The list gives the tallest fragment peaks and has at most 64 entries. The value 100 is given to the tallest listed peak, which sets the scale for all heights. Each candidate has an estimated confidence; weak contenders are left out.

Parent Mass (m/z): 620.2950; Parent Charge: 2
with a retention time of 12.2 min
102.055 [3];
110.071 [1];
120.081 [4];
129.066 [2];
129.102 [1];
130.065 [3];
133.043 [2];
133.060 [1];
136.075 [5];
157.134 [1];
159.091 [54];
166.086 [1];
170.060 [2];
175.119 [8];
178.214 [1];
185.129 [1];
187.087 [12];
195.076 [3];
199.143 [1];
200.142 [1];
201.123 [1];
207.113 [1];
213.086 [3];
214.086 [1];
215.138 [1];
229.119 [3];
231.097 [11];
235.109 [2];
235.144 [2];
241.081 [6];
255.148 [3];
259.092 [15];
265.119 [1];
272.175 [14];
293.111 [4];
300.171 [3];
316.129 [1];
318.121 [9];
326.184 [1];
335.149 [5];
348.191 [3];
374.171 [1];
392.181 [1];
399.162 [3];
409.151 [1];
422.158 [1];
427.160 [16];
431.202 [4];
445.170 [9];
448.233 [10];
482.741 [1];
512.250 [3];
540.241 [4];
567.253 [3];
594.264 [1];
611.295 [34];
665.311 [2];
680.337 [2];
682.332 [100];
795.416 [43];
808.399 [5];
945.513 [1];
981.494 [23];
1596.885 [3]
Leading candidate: EEWIAYIC(cam)R
Posterior probability: 0.99
Modifications: carbamidomethylation on C8 | Elemental formula: C56H82N14O16S | Precursor mass error: +0.0 ppm | Explained intensity: 83% | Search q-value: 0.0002 | Observed mass: 1238.575 Da
Peak annotations: 102.055 a1; 133.043 immonium C(cam); 136.075 immonium Y; 157.134 IA-CO internal; 159.091 immonium W; 175.119 y1; 185.129 IA internal; 207.113 AY-CO internal; 231.097 a2; 235.109 AY internal; 241.081 b2-H2O; 259.092 b2; 272.175 WI-CO internal; 300.171 WI internal; 316.129 EW internal; 318.121 y2-NH3; 335.149 y2; 348.191 IAY internal; 427.160 b3-H2O; 431.202 y3-NH3; 445.170 b3; 448.233 y3; 482.741 y7-NH3++; 540.241 b4-H2O; 594.264 y4-NH3; 611.295 y4; 665.311 y5-NH3; 682.332 y5; 795.416 y6; 981.494 y7

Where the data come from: Digested with trypsin. Acquisition was done on Orbitrap Fusion Lumos.